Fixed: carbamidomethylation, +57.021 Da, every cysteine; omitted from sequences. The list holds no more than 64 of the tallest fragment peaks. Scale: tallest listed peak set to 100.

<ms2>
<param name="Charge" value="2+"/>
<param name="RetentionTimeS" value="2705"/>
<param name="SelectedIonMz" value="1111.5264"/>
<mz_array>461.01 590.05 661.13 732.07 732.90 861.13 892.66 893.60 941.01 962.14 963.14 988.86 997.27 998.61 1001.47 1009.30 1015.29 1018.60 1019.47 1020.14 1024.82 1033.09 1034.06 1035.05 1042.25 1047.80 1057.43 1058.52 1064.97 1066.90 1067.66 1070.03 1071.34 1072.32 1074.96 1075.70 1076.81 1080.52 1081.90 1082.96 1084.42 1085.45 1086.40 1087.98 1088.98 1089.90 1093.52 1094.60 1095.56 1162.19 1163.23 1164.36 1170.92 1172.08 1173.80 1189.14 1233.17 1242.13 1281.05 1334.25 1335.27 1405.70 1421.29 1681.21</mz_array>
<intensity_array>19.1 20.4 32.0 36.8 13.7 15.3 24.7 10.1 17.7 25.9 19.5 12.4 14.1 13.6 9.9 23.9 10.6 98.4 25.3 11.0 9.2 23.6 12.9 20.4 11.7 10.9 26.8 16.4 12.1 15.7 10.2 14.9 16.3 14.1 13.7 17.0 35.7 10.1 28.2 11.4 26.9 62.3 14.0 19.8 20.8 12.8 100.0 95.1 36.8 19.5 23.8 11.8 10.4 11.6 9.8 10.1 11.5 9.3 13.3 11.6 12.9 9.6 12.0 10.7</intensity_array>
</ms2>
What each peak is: {"461.01": "y4+", "590.05": "y5+", "661.13": "y6+", "732.07": "y7+", "861.13": "y8+", "962.14": "y9+", "1033.09": "y10+", "1162.19": "y11+", "1233.17": "y12+", "1334.25": "y13+", "1421.29": "y14+", "941.01": "y19++", "997.27": "y20++", "1189.14": "b12+", "1015.29": "y10-H2O+", "1042.25": "b11-H2O+", "732.90": "y7+ iso1", "963.14": "y9+ iso1", "1034.06": "y10+ iso1"}
Best match: EVLVTDGSSTAEATEAAEATNR
Confidence: confident
Modifications: none | Matched intensity: 25% | Neutral mass: 2221.038 Da | Order taken from the database: E1-V2, V4-S8, A19-R22

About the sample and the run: Cleaved with trypsin. Fragment ions were generated by CID. Fragment tolerance: 0.5 m/z.